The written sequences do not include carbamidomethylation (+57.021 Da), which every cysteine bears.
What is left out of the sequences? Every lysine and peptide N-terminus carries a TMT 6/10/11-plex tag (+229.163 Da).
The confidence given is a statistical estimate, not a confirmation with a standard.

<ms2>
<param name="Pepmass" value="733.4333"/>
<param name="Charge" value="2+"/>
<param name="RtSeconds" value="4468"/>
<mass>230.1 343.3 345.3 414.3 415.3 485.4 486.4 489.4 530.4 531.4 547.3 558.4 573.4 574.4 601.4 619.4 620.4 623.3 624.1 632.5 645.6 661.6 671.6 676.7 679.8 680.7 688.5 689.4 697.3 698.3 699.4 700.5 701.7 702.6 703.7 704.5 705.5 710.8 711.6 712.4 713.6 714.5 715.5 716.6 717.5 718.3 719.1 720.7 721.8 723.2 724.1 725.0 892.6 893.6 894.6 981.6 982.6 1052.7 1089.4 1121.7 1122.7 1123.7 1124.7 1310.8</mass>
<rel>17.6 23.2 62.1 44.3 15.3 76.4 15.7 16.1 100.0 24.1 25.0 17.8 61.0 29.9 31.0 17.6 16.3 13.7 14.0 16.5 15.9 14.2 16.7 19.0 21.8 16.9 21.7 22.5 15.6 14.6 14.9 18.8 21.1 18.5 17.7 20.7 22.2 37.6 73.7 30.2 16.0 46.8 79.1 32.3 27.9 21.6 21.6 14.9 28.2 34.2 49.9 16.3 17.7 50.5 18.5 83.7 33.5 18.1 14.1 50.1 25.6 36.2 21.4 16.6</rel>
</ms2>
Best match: IAAPPVDIDGIR, 0.99
Mods: only the fixed ones
Elemental formula: C63[13C]4H113N16[15N]O19
Theoretical neutral mass: 1464.8503 Da
Precursor mass error: +1.2 ppm
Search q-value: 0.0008
Peptide ends: one end was not made by the enzyme
Peak assignments: 343.3 = b1+ | 345.3 = y3+ | 414.3 = b2+ | 415.3 = b2+ 13C | 485.4 = b3+ | 486.4 = b3+ 13C | 573.4 = y5+ | 574.4 = y5+ 13C | 688.5 = y6+ | 724.1 = precursor-H2O++ | 893.6 = b7+ | 894.6 = b7+ 13C | 981.6 = y9+ | 982.6 = y9+ 13C | 1052.7 = y10+ | 1121.7 = b9+ | 1122.7 = b9+ 13C | 1123.7 = y11+ | 1124.7 = y11+ 13C

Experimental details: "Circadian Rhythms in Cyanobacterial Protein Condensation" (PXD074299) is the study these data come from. Organism of origin: Synechococcus elongatus PCC 7942 = FACHB-805. The study asks how the circadian clock controls glycogen metabolism in the cyanobacterium Synechococcus elongatus PCC 7942, focusing on rhythmic condensation of glycogen synthase GlgA. Cells collected at dawn and dusk were separated into insoluble pellet and soluble supernatant fractions, and their proteomes were compared by TMT-labelled quantitative proteomics. Experimental condition: strain: PCC 7942; time: dawn; extract: insoluble pellet fraction. The peptides come from proteins digested with trypsin. Run on Orbitrap Fusion Lumos, fragmented with CID. Fragment tolerance: 0.5 m/z.